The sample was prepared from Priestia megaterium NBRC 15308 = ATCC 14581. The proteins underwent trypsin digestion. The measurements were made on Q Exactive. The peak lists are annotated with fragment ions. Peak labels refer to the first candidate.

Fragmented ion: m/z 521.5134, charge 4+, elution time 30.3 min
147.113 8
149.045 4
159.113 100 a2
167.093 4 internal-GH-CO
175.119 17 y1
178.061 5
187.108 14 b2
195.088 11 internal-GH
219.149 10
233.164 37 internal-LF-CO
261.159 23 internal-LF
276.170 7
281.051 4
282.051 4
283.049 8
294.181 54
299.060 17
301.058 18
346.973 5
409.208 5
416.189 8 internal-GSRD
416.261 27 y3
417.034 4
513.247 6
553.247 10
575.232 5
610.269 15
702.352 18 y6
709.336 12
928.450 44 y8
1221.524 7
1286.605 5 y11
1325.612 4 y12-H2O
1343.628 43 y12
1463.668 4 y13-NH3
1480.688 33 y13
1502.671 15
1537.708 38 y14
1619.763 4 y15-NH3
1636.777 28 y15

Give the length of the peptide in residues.
19 residues long.

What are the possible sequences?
{"SVLFVGHGSRDPEGNDQIR": "99%"}

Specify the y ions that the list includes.
y1, y3, y6, y8, y11, y12, y13, y14 and y15.

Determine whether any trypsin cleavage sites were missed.
Yes; the enzyme missed 1, after R10.